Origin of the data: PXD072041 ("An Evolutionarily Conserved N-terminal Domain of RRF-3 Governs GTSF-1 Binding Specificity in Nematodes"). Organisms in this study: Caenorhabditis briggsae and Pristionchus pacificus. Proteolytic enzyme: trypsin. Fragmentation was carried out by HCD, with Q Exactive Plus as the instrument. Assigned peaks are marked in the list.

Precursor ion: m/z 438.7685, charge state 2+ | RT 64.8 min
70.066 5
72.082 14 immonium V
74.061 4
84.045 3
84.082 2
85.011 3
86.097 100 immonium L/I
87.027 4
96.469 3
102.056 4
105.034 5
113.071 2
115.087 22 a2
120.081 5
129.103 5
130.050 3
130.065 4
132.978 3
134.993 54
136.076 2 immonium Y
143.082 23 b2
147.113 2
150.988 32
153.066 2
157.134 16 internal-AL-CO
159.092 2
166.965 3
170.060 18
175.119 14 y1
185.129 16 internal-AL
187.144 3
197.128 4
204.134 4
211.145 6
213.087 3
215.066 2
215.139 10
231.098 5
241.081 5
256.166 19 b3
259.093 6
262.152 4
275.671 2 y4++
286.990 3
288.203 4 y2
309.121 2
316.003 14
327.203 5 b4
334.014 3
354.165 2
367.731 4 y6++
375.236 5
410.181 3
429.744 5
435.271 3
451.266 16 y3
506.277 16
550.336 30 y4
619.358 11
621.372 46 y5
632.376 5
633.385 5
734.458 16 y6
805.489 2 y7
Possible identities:
1) AALAVYIR (0.99)
Modified residues: none | Formula: C41H69N11O10 | Calculated monoisotopic mass: 875.5229 Da | Intensity explained: 54% | Bond coverage: 7 of 7 | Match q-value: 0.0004 | Protein: Aha1_N domain-containing protein (WBGene00098998, A0A2A6BZG9) | Residues the ladder does not order: none